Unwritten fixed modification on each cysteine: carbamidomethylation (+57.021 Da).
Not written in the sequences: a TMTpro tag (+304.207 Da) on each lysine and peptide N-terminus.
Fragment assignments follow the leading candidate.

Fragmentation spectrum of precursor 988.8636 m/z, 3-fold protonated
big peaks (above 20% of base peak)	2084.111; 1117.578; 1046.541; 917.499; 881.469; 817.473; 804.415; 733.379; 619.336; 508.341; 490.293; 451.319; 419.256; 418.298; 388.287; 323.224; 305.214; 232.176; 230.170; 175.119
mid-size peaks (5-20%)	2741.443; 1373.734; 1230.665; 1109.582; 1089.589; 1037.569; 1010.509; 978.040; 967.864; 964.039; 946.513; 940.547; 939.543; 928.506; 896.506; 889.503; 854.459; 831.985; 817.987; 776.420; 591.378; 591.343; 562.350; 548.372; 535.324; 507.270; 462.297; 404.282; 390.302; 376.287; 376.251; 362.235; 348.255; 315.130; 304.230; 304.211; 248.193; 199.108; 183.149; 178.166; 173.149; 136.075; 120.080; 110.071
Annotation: 451.32 y1; 508.34 y2; 881.47 y5; 1010.51 y6; 419.26 b1; 490.29 b2; 619.34 b3; 733.38 b4; 804.42 b5; 917.50 b6; 1046.54 b7; 1117.58 b8; 1230.67 b9; 831.99 b10(2+); 896.51 b11(2+); 978.04 b12(2+); 2084.11 b13; 591.38 y3-64; 817.47 y5-64; 946.51 y6-64; 1109.58 y7-64; 462.30 a2; 591.34 a3; 776.42 a5; 889.50 a6; 1089.59 a8; 315.13 int(AEN); 562.35 int(KE); 854.46 int(KEYE); 136.08 immonium Y; 305.21 whole tag
Match: NAENAIEALKEYEPEM[+15.9949]GK - 0.99
Modifications: oxidation on M16 | Theoretical neutral mass: 2963.5732 Da | Error: -1.4 ppm | Order taken from the database: P14-M16

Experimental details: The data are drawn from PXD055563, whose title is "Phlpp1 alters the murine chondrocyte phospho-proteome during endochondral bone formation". The sample material stems from Mus musculus. Experimental condition: material: chondrocytes; extract: total protein (unenriched); fraction: 10. Digestion enzyme: trypsin. MS instrument: Orbitrap Fusion Lumos.